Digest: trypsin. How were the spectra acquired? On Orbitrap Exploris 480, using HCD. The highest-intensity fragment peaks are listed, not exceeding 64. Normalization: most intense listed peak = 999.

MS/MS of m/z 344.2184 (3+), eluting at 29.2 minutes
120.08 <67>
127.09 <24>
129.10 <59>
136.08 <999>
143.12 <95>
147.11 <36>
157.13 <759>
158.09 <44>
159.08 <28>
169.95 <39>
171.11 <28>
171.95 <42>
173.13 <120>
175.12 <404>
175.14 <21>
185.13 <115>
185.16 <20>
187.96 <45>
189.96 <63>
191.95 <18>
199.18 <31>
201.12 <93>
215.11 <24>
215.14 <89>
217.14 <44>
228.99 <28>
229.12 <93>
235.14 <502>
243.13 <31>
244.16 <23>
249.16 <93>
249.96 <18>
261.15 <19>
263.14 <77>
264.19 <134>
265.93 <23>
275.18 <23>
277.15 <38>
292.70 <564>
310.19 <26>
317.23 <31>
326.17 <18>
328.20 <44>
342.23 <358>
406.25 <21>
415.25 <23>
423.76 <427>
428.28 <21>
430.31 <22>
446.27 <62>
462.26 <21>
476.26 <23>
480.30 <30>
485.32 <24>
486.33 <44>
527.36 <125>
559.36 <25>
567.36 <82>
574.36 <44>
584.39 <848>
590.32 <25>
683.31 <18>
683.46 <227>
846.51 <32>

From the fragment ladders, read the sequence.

Charge 3+ and m/z 344.2184 put the neutral mass of the precursor at 1029.633 Da.

y fragments, read from the C-terminus, starting with one water and one proton (19.018):
y1 175.12: +156.10 = R
y2 317.23: +142.11 = K(+14.02)
y3 430.31: +113.08 = L/I
y4 527.36: +97.05 = P
y5 584.39: +57.03 = G
y6 683.46: +99.07 = V
y7 846.51: +163.05 = Y
Remainder from the last y ion to MH+: 184.13 = possibly A + L/I

Result: <gap 184.13>YVGPLK(+14.02)R, incomplete where a mass is shown. Read L as L or I.

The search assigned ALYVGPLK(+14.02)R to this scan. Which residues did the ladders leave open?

184.13: AL, 184.121 by calculation
Whole peptide: calculated 1029.634 Da, measured 1029.633.

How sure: high
Fragment ions: 175.12 [y1]; 317.23 [y2]; 430.31 [y3]; 527.36 [y4]; 264.19 [y4^2]; 584.39 [y5]; 292.70 [y5^2]; 683.46 [y6]; 342.23 [y6^2]; 846.51 [y7]; 423.76 [y7^2]; 480.30 [y8^2]; 185.13 [b2]; 158.09 [y1-17]; 567.36 [y5-17]; 415.25 [y7-17^2]; 157.13 [a2]; 235.14 [int YV-28]; 249.16 [int LY-28]; 263.14 [int YV]; 277.15 [int LY]; 136.08 [immonium Y]